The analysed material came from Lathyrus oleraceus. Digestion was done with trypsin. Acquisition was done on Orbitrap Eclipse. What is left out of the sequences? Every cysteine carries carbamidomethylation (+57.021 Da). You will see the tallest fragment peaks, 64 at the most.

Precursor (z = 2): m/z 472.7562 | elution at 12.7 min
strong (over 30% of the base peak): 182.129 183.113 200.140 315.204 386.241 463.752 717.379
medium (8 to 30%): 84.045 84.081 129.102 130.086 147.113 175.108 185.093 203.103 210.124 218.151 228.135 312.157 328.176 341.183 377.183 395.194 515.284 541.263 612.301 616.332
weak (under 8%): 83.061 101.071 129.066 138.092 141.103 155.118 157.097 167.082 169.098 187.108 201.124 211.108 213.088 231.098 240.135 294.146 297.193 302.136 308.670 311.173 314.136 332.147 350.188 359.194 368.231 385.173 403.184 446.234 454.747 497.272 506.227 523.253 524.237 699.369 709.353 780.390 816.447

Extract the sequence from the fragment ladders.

At charge 2+, a precursor m/z of 472.7562 gives a neutral mass of 943.498 Da.

y series, read from the C-terminus, beginning at water plus a proton (19.018):
y1 147.113: +128.095 = K
y2 218.151: +71.038 = A
y3 315.204: +97.053 = P
y4 386.241: +71.037 = A
y5 515.284: +129.043 = E
y6 616.332: +101.048 = T
y7 717.379: +101.047 = T
y8 816.447: +99.068 = V
Beyond the last y ion, up to the whole peptide (MH+): 128.06 = Q

The matching sequence is QVTTEAPAK, which has a calculated mass of 943.497 Da.

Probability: 0.99
Fragment annotation:
84.045  imm. E-H2O
84.081  imm. K-NH3
101.071  a1
129.102  y1-H2O
130.086  y1-NH3
141.103  int(AP-CO)
147.113  y1
169.098  int(AP)
175.108  int(TT-CO)
185.093  int(TT-H2O)
200.140  a2
201.124  y2-NH3
203.103  int(TT)
210.124  b2-H2O
211.108  b2-NH3
213.088  int(TE-H2O)
218.151  y2
228.135  b2
231.098  int(TE)
240.135  int(APA)
297.193  y3-H2O
302.136  int(TEA)
308.670  y6²⁺
311.173  b3-H2O
312.157  b3-NH3
314.136  int(TTE-H2O)
315.204  y3
332.147  int(TTE)
350.188  y7-H2O²⁺
359.194  y7²⁺
368.231  y4-H2O
386.241  y4
403.184  int(TTEA)
463.752  parent-H2O²⁺
497.272  y5-H2O
515.284  y5
541.263  b5-H2O
612.301  b6-H2O
616.332  y6
699.369  y7-H2O
709.353  b7-H2O
717.379  y7
780.390  b8-H2O
816.447  y8